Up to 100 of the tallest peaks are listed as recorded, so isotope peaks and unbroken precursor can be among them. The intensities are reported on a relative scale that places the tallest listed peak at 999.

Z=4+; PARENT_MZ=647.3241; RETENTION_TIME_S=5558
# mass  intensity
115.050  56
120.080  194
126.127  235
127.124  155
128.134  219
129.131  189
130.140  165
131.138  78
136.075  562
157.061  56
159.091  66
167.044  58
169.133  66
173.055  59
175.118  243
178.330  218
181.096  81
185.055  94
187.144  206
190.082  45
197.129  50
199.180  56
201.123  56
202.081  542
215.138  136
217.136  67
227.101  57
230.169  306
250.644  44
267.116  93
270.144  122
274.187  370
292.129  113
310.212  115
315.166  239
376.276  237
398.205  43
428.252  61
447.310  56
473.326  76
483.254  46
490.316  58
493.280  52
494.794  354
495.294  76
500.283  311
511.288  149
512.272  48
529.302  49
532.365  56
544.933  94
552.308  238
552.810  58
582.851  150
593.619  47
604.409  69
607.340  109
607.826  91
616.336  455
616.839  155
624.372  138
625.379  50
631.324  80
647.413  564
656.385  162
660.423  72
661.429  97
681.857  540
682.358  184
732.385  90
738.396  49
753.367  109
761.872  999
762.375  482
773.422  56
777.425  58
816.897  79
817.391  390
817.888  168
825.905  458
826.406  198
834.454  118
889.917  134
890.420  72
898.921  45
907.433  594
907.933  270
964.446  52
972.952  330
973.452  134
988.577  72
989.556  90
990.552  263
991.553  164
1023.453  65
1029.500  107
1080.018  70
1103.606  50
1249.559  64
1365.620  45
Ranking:
1) SNILTLMYQC[Carbamidomethyl]MQDK[TMT6plex]MPEVR (very high, 99%)
PTMs: carbamidomethylation on C10 and a TMT 6/10/11-plex tag on K14; Monoisotopic mass: 2585.2677 Da; Error: -0.2 ppm; Bond coverage: 16 of 18; Protein match: Transportin-1 (TNPO1, Q92973); Position in protein: 674-692; Observed mass: 2585.267 Da
Interpreted peaks:
126.127  reporter
127.124  reporter
128.134  reporter
129.131  reporter
130.140  reporter
131.138  reporter
136.075  imm Y
175.118  y1
185.055  b2-NH3
187.144  int LT-CO
197.129  int LT-H2O
202.081  b2
215.138  int LT
227.101  int PE
230.169  intact tag
250.644  y4²⁺
274.187  y2
292.129  int YQ
315.166  b3
428.252  b4
483.254  y4-NH3
494.794  y6²⁺
495.294  y6²⁺ M+1
500.283  y4
511.288  b5-H2O
512.272  b5-NH3
529.302  b5
552.308  y7²⁺
552.810  y7²⁺ M+1
607.826  y8-NH3²⁺
616.336  y8²⁺
616.839  y8²⁺ M+1
624.372  b6-H2O
625.379  b6-H2O M+1
631.324  y5
681.857  y9²⁺
682.358  y9²⁺ M+1
761.872  y10²⁺
762.375  y10²⁺ M+1
773.422  b7
816.897  y11-H2O²⁺
817.391  y11-NH3²⁺
817.888  y11-NH3²⁺ M+1
825.905  y11²⁺
826.406  y11²⁺ M+1
898.921  y12-NH3²⁺
907.433  y12²⁺
907.933  y12²⁺ M+1
964.446  y13-NH3²⁺
972.952  y13²⁺
973.452  y13²⁺ M+1
988.577  y6
1029.500  y14²⁺
1080.018  y15²⁺
1103.606  y7

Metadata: Sample organism: Homo sapiens. The sample: material: cultured cells. Proteins were cut into peptides with trypsin. Instrument and fragmentation method: Orbitrap Fusion Lumos, HCD.